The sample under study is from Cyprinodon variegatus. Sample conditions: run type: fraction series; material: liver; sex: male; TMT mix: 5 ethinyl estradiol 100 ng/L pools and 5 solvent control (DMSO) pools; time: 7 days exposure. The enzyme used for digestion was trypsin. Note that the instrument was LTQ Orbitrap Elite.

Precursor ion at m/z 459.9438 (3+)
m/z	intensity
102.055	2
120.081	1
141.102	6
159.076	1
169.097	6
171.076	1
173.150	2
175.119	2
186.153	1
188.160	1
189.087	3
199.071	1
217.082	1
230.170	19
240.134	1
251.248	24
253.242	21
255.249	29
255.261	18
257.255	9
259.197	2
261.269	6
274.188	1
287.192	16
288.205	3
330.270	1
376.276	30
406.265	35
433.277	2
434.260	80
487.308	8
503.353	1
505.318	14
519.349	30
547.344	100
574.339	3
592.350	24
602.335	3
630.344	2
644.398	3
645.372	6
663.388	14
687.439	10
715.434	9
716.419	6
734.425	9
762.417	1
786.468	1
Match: (tmt)-GFLPAASEK(tmt)
How sure: 99%
Not ruled out: n/a
Modified residues: a TMT 6/10/11-plex tag on the N-terminus and a TMT 6/10/11-plex tag on K9
Calculated monoisotopic mass: 1376.8069 Da
Error: +1.9 ppm
Explained intensity: 77%
Backbone bonds with an ion: 8 of 8
Interpreted peaks:
mz,ion
547.344,b3
434.260,b2
406.265,a2
376.276,y1
519.349,a3
592.350,y3
230.170,cleaved tag
287.192,b1
663.388,y4
505.318,y2
687.439,a5
734.425,y5
715.434,b5
487.308,y2-H2O
645.372,y4-H2O
141.102,int(PA-CO)
716.419,y5-H2O
169.097,int(PA)
189.087,int(SE-CO)
574.339,y3-H2O
644.398,b4
259.197,a1
102.055,Imm-E
120.081,Imm-F
786.468,b6
240.134,int(PAA)
199.071,int(SE-H2O)
159.076,int(AS)
217.082,int(SE)